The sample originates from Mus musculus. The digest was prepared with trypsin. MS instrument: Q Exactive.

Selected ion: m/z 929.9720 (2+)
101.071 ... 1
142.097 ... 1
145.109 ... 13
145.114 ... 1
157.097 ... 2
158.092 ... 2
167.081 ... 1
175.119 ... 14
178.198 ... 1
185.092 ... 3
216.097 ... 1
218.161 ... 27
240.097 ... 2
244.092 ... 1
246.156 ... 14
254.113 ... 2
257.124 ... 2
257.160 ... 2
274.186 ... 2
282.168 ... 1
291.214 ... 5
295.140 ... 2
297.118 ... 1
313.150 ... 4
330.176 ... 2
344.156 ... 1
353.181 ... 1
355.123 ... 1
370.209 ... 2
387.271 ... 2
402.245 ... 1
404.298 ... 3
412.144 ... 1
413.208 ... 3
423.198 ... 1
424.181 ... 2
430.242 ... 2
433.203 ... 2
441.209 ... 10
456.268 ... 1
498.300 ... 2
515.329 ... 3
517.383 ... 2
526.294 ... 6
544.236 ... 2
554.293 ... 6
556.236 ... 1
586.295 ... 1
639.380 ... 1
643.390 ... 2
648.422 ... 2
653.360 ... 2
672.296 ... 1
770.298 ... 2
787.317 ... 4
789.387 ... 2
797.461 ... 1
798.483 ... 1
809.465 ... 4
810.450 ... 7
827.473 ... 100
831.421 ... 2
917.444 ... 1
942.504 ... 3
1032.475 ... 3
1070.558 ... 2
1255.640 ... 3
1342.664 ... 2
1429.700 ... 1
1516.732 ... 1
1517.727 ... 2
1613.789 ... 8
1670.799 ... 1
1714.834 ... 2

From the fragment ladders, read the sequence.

A neutral mass of 1857.929 Da follows from the precursor at m/z 929.9720 with charge 2+.

The y ions, taken from the C-terminus, build up from water plus a proton (19.018):
y1 175.119: +156.101 = R
y2 274.186: +99.067 = V
y3 387.271: +113.085 = L/I
y4 515.329: +128.058 = Q
y5 643.390: +128.061 = Q
y7 827.473: +184.083 = a gap that could be P + S
y8 942.504: +115.031 = D
y9 1070.558: +128.054 = Q
y11 1255.640: +185.082 = a gap that could be A + N, or G + Q
y12 1342.664: +87.024 = S
y13 1429.700: +87.036 = S
y14 1516.732: +87.032 = S
y15 1613.789: +97.057 = P
Intact peptide (MH+) less the final y ion: 245.15 = T with the terminal +144.10

The b ladder begins at 1.007 (a proton) and is read from the N-terminus:
b1 246.156: +245.149 = T with the terminal +144.10
b3 430.242: +184.086 = a gap that could be P + S
b? 789.387: +359.145 = an unresolved gap
b? 917.444: +128.057 = Q
b? 1032.475: +115.031 = D

That gives [iTRAQ4plex]-TPSSS<185.082>QD<184.083>QQLVR; these steps do not settle the rest. Mass does not tell L from I, so L stands for either.

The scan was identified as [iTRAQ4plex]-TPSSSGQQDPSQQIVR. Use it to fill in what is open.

GQ accounts for the 185.082 gap (calc. 185.080).
PS accounts for the 184.083 gap (calc. 184.085).
Whole peptide: calculated 1857.930 Da, measured 1857.929.

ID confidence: 99%
Fragment assignments: 101.071 [immonium Q] | 145.109 [intact tag] | 157.097 [int. PS-CO] | 158.092 [y1-NH3] | 167.081 [int. PS-H2O] | 175.119 [y1] | 185.092 [int. PS] | 216.097 [int. SQ] | 218.161 [a1] | 244.092 [int. QD] | 246.156 [b1] | 257.124 [int. QQ] | 257.160 [y2-NH3] | 274.186 [y2] | 295.140 [int. PSQ-H2O] | 313.150 [int. PSQ] | 344.156 [int. SQQ] | 370.209 [int. QQI] | 387.271 [y3] | 402.245 [a3] | 430.242 [b3] | 441.209 [int. PSQQ] | 498.300 [y4-NH3] | 515.329 [y4] | 544.236 [int. PSSSGQ] | 554.293 [int. PSQQI] | 586.295 [b5-H2O] | 643.390 [y5] | 653.360 [int. PSQQIV] | 789.387 [b7] | 809.465 [y7-H2O] | 810.450 [y7-NH3] | 827.473 [y7] | 917.444 [b8] | 942.504 [y8] | 1032.475 [b9] | 1070.558 [y9] | 1255.640 [y11] | 1342.664 [y12] | 1429.700 [y13] | 1516.732 [y14] | 1517.727 [y14 isotope] | 1613.789 [y15]